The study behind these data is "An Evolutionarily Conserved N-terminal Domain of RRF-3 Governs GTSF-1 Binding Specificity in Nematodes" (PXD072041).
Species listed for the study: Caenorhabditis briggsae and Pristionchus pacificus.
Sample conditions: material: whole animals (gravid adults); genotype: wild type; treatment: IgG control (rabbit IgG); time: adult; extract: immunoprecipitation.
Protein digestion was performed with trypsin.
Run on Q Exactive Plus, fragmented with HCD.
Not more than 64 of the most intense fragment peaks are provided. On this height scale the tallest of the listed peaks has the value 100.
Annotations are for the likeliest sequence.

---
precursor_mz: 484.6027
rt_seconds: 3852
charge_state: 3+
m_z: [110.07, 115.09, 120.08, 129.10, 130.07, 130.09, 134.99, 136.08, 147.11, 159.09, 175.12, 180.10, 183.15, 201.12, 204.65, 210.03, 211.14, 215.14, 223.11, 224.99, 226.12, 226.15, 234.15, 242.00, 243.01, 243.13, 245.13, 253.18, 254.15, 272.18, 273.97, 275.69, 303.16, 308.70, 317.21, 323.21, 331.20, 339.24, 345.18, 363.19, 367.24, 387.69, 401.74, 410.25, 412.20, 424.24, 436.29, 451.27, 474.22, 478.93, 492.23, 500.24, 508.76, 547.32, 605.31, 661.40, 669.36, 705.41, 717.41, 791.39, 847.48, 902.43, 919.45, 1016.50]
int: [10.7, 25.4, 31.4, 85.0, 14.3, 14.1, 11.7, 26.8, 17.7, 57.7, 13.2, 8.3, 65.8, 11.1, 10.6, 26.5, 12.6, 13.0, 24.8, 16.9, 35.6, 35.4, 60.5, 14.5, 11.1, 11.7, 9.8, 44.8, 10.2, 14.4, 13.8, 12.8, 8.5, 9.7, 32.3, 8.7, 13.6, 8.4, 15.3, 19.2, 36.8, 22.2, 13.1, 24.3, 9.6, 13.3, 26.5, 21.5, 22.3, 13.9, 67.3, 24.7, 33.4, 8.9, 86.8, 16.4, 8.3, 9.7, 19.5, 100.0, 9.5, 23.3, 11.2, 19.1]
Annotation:
y1+	147.11
y2+	234.15
y3+	363.19
y4+	492.23
y5+	605.31
y5++	303.16
y6+	791.39
y7+	919.45
y8+	1016.50
y8++	508.76
b2+	226.15
b3+	323.21
b4+	436.29
b6+	661.40
b6++	331.20
b7+	847.48
b7++	424.24
y1-H2O+	129.10
y1-NH3+	130.09
y3-H2O+	345.18
y4-H2O+	474.22
y6-NH3++	387.69
y7-NH3+	902.43
y8-NH3++	500.24
y11-NH3++	669.36
precursor-NH3+++	478.93
internal PI-CO	183.15
internal PI	211.14
internal IE-CO	215.14
internal PQ	226.12
internal IE	243.13
internal KPI	339.24
internal PQW	412.20
immonium W	159.09
Possible identities:
  PKPIPQWIEESK, 0.99
Molecular formula: C68H106N16O19 | Monoisotopic mass: 1450.7820 Da | Mass error: +2.9 ppm | Explained intensity: 65% | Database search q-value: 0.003 | Organism: Pristionchus pacificus | Precursor neutral mass: 1450.786 Da | Residues the ladder does not order: P1-K2